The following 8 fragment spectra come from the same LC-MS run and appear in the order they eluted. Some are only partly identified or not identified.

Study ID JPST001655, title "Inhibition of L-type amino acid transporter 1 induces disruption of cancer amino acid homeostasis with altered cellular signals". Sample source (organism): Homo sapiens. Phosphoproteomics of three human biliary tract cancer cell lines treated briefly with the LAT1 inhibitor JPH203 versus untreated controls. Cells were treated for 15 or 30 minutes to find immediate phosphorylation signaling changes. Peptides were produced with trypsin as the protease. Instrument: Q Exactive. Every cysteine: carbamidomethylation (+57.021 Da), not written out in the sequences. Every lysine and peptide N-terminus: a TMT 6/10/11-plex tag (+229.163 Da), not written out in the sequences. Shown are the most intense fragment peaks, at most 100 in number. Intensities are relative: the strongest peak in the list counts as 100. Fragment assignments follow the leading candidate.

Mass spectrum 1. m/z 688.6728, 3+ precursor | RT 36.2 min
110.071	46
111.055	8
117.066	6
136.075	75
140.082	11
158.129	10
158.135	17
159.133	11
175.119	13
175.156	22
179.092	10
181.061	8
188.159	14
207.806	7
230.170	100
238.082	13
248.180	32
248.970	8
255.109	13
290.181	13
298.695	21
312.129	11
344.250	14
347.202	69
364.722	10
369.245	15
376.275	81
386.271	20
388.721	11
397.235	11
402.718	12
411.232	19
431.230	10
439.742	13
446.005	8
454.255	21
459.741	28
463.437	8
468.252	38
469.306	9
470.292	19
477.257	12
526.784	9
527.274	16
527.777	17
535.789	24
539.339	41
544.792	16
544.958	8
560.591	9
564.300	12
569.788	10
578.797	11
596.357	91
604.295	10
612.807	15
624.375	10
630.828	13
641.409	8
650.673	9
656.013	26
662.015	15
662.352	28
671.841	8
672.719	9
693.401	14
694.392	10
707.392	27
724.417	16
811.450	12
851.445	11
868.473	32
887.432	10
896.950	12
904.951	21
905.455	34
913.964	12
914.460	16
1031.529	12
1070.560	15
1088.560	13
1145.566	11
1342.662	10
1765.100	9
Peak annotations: imm(H) (110.071), imm(Y) (136.075), intact tag (230.170), b4-H3PO4++ (347.202), y1 (376.275), b1 (386.271), b5-H3PO4++ (411.232), b6-H3PO4++ (439.742), b7-H3PO4++ (468.252), b2-H2O (469.306), b2-NH3 (470.292), y2 (539.339), y3 (596.357), b3 (624.375), precursor-H3PO4+++ (656.013), y11-H3PO4++ (671.841), b4-H3PO4 (693.401), y4-NH3 (707.392), y4 (724.417), y5 (811.450), y6-NH3 (851.445), y6 (868.473), y7 (1031.529), y8-H2O (1070.560), y8 (1088.560), y9 (1145.566), y11-H3PO4 (1342.662)
Putative IDs:
- RTHS(ph)QGGYGSQGYK (confidence 99%)
Intensity explained: 52%
Protein match: Phenylalanine--tRNA ligase alpha subunit (FARSA, Q9Y285)
Species: Homo sapiens
Observed mass: 2062.997 Da
Residues whose order the peaks leave open: T2-H3, S4-Q5

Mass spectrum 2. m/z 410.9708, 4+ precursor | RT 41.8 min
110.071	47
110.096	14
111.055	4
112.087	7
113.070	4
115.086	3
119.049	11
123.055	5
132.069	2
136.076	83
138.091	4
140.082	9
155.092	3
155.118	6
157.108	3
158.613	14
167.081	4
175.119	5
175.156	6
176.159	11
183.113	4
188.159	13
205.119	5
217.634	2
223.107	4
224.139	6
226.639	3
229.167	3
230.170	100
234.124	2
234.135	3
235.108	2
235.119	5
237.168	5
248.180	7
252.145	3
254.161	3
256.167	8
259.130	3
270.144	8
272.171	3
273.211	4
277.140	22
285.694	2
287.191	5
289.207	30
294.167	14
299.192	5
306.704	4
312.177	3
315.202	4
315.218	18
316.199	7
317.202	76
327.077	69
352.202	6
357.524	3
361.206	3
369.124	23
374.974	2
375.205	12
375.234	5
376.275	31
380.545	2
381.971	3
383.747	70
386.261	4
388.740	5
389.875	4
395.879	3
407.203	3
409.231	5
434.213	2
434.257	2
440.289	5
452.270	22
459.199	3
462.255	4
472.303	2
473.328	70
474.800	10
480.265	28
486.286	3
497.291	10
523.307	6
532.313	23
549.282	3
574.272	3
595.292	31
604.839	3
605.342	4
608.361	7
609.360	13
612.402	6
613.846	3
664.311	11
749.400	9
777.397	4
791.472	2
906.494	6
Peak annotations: imm(H) (110.071), imm(R-NH3) (112.087), imm(Y) (136.076), intact tag (230.170), y2++ (237.168), RP internal (254.161), y4+++ (256.167), a1 (289.207), HR internal (294.167), y3-NH3++ (306.704), y3++ (315.218), b1 (317.202), y4-NH3++ (375.234), y1 (376.275), y4++ (383.747), y5++ (440.289), a2 (452.270), b2-H2O (462.255), y2 (473.328), y6-H3PO4++ (474.800), b2 (480.265), y7-H3PO4++ (532.313), b3 (595.292), y3-NH3 (612.402), y8-H3PO4++ (613.846), b4-H3PO4 (664.311), b5-H3PO4 (777.397)
Putative IDs:
- SYDS(ph)LHRPK (confidence 99%)
Intensity explained: 61%
Protein match: Protein enabled homolog (ENAH, Q8N8S7)
Species: Homo sapiens
Observed mass: 1639.854 Da
Residues whose order the peaks leave open: none

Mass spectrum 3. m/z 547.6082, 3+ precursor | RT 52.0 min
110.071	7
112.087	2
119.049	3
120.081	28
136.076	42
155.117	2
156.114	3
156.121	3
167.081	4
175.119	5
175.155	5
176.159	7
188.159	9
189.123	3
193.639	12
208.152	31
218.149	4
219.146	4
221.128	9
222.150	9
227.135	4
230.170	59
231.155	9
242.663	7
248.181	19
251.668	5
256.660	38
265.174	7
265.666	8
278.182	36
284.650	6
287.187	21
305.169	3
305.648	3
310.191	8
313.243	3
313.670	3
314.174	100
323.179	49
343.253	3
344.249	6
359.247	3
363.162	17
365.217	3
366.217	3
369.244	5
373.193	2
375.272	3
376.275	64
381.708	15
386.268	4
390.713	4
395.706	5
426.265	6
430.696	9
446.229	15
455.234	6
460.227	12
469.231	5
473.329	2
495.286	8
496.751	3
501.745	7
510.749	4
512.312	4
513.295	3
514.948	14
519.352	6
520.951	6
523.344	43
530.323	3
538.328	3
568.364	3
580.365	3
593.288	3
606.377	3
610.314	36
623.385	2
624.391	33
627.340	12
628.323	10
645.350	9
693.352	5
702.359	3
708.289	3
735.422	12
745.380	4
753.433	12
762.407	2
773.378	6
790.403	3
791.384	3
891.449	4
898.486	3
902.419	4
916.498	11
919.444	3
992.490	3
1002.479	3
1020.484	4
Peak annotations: imm(R-NH3) (112.087), imm(F) (120.081), imm(Y) (136.076), b1++ (193.639), b2++ (222.150), intact tag (230.170), b3-H3PO4++ (256.660), b3++ (305.648), b4-H3PO4++ (314.174), y1-NH3 (359.247), b4++ (363.162), y1 (376.275), b1 (386.268), b5-H3PO4++ (395.706), b2-NH3 (426.265), b6-H3PO4++ (460.227), b7-H3PO4++ (510.749), b3-H3PO4 (512.312), precursor-H3PO4+++ (514.948), y2 (523.344), y3-H2O (606.377), y3 (624.391), b4-H3PO4 (627.340), b4-NH3 (708.289), y4-H2O (735.422), y4 (753.433), b5-H3PO4 (790.403), y5-H2O (898.486), y5 (916.498), b6-H3PO4 (919.444)
Putative IDs:
- RGS(ph)DYETFK (confidence 99%)
Intensity explained: 52%
Protein match: All-trans-retinol 13,14-reductase (RETSAT, Q6NUM9)
Species: Homo sapiens
Observed mass: 1639.803 Da
Residues whose order the peaks leave open: none

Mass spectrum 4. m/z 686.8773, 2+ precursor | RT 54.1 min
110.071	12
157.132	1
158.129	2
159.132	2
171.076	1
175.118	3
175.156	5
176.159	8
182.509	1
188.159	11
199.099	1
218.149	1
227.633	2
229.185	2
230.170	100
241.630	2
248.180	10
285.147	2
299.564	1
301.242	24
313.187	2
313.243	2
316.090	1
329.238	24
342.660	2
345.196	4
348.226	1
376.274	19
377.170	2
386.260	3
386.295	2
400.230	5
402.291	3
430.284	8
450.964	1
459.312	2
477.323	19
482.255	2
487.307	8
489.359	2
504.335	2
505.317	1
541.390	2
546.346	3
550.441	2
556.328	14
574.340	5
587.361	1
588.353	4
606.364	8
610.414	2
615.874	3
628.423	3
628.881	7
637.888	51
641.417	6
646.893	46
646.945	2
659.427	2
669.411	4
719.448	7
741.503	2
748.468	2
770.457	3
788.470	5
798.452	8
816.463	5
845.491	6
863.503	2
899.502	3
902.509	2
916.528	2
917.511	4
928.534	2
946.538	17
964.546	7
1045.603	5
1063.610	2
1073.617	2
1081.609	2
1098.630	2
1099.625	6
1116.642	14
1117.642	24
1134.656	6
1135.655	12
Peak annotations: intact tag (230.170), a1 (301.242), b1 (329.238), y1 (376.274), a2 (402.291), b2 (430.284), a3 (459.312), y2 (477.323), b3 (487.307), b4-H3PO4 (556.328), y3-H2O (588.353), y3 (606.364), precursor-H3PO4++ (637.888), b5-H3PO4 (669.411), y4 (719.448), y5-H3PO4 (788.470), b6-H3PO4 (798.452), y6-H3PO4 (845.491), b7-H3PO4 (899.502), y7-H3PO4 (946.538)
Putative IDs:
- VTGS(ph)LETK (confidence 99%)
Intensity explained: 53%
Protein match: Non-selective voltage-gated ion channel VDAC1 (VDAC1, P21796)
Species: Homo sapiens
Observed mass: 1371.740 Da
Residues whose order the peaks leave open: none

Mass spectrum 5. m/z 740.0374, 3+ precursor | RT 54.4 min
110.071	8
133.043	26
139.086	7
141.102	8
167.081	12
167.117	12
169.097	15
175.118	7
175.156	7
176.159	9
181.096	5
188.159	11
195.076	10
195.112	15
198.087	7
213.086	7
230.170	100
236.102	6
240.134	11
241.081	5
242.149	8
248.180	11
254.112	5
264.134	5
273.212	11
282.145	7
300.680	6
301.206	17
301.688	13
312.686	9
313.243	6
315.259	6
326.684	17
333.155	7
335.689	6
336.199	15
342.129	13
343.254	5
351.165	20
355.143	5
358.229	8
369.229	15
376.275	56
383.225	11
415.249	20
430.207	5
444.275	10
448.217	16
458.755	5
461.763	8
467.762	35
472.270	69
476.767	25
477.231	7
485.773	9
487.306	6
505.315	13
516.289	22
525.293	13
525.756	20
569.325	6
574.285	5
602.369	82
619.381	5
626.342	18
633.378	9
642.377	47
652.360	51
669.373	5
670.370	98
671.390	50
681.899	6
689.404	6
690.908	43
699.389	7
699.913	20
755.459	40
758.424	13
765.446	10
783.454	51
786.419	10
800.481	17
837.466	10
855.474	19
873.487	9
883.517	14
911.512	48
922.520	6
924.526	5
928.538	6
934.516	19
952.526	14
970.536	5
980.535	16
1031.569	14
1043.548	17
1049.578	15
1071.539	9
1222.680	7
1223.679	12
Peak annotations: imm(C(cam)) (133.043), PP-CO internal (167.117), PP internal (195.112), intact tag (230.170), LQ internal (242.149), PPS-H2O internal (264.134), a1 (273.212), PPS internal (282.145), b1 (301.206), y3++ (301.688), y4-H3PO4++ (336.199), CPP internal (355.143), b2 (358.229), y1 (376.275), b3 (415.249), a4 (444.275), b4 (472.270), y7-H3PO4++ (476.767), y6++ (477.231), y2-H2O (487.306), y2 (505.315), y8-H3PO4++ (525.293), y7++ (525.756), b5 (569.325), y8++ (574.285), y3 (602.369), a6 (642.377), b6-H2O (652.360), b6 (670.370), y4-H3PO4 (671.390), a7 (755.459), y5-H3PO4 (758.424), b7-H2O (765.446), b7 (783.454), y6-H3PO4 (855.474), a8 (883.517), b8 (911.512), y7-H3PO4 (952.526), a9 (1043.548), y8-H3PO4 (1049.578), b9 (1071.539)
Putative IDs:
- AGGGPTLQCPPPSS(ph)PEK (confidence 80%)
- AGGGPTLQCPPPS(ph)SPEK (confidence 20%)
The fragments leave the site open.
Protein match: Membrane-bound acylglycerophosphatidylinositol O-acyltransferase MBOAT7 (MBOAT7, Q96N66)
Species: Homo sapiens
Observed mass: 2217.090 Da

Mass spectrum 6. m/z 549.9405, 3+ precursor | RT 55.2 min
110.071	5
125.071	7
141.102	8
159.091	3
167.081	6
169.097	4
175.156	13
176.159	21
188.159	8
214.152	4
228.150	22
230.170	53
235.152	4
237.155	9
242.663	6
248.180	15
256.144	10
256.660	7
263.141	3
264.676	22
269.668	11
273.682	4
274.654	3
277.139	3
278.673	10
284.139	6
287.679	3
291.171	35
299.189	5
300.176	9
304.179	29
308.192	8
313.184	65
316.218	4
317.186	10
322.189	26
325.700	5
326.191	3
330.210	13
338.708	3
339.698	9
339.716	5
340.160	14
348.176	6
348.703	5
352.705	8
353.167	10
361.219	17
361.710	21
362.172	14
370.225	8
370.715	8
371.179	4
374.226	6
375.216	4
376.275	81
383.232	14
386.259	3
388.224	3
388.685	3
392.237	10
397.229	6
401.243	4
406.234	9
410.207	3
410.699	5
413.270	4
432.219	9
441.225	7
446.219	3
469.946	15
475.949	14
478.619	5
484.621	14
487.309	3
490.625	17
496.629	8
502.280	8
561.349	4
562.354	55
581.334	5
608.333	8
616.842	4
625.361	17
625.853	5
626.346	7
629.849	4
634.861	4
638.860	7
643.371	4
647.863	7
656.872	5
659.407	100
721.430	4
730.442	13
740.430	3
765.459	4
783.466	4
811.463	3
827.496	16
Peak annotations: imm(W) (159.091), b2-H3PO4++ (228.150), intact tag (230.170), b2++ (277.139), b3-H3PO4++ (278.673), y3++ (330.210), b4-H3PO4++ (362.172), y1 (376.275), b5-H3PO4++ (410.699), b6-H3PO4++ (446.219), y2 (562.354), y3 (659.407), y4 (730.442), y5 (827.496)
Putative IDs:
- S(ph)RTS(ph)PAPWK (confidence 90%)
Intensity explained: 34%
Protein match: Serine/arginine repetitive matrix protein 2 (SRRM2, Q9UQ35)
Species: Homo sapiens
Observed mass: 1646.800 Da
Residues whose order the peaks leave open: S1-R2, T3-S4

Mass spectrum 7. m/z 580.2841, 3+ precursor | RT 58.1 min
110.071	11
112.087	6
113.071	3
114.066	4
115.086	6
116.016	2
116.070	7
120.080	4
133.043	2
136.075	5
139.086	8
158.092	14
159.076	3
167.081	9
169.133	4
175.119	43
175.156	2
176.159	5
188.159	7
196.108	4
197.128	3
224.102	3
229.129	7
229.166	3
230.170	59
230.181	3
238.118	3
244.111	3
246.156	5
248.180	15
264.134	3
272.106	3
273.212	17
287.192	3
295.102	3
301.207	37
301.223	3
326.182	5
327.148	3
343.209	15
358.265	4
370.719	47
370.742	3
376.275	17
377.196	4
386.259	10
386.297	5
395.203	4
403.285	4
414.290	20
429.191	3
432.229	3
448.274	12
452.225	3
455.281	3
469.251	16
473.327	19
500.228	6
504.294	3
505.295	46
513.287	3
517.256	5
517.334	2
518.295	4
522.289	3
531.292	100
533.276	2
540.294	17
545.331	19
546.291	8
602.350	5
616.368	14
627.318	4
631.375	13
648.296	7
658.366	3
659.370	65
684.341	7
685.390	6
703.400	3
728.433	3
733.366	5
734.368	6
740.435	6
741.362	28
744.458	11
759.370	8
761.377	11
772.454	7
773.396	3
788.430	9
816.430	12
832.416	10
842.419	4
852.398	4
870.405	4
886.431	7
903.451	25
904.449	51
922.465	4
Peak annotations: imm(R-NH3) (112.087), imm(F) (120.080), y1-NH3 (158.092), y1 (175.119), y2-NH3 (229.129), intact tag (230.170), y2 (246.156), a1 (273.212), b1 (301.207), y3-NH3 (326.182), y3 (343.209), b2 (448.274), y5-H3PO4 (469.251), b3 (505.295), b4 (602.350), y7-H3PO4 (627.318), a5 (631.375), b5 (659.370), y8-H3PO4 (684.341), y9-H3PO4 (741.362), a6 (744.458), b6 (772.454)
Putative IDs:
- AFGPGLQGGSAGS(ph)PAR (confidence 90%)
Intensity explained: 39%
Protein match: Filamin-A (FLNA, P21333)
Species: Homo sapiens
Observed mass: 1737.830 Da
Residues whose order the peaks leave open: Q7-S13

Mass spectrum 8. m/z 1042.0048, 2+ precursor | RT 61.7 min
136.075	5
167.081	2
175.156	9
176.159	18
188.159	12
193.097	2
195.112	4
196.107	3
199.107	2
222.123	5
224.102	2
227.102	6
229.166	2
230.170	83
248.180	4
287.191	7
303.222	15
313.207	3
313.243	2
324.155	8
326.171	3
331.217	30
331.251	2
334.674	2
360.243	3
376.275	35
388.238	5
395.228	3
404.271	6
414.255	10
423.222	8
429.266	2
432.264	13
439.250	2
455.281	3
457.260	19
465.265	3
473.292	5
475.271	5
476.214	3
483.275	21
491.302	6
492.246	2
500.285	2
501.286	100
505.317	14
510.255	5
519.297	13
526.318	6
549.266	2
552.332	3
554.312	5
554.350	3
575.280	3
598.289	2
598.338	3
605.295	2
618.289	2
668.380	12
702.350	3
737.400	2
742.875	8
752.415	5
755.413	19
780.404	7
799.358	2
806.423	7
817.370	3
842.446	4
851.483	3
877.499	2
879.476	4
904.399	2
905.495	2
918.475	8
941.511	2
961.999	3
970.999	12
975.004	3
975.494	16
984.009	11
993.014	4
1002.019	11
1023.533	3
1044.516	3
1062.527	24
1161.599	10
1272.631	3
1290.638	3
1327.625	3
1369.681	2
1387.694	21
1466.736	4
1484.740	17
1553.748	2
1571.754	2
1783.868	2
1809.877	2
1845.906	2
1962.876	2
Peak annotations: imm(Y) (136.075), PP internal (195.112), PE-CO internal (199.107), PE internal (227.102), intact tag (230.170), a1 (303.222), PPE internal (324.155), PEV internal (326.171), b1 (331.217), y1 (376.275), a2 (404.271), b2-H2O (414.255), PPEV internal (423.222), b2 (432.264), b3-H3PO4 (501.286), y2 (505.317), PPEVS internal (510.255), b4-H3PO4 (598.338), y3 (668.380), y4-H2O (737.400), y11++ (742.875), y4 (755.413), y12-H2O++ (817.370), b6-H2O (904.399), y5 (918.475), y6 (975.494), precursor-H3PO4++ (993.014), y7-H2O (1044.516), y7 (1062.527), y8 (1161.599), y9-H2O (1272.631), y9 (1290.638), y10-H2O (1369.681), y10 (1387.694), y11-H2O (1466.736), y11 (1484.740)
Putative IDs:
- TTS(ph)PPEVSGYSYEK (confidence 99%)
Intensity explained: 63%
Protein match: Microtubule-associated protein 1B (MAP1B, P46821)
Species: Homo sapiens
Observed mass: 2081.995 Da
Residues whose order the peaks leave open: none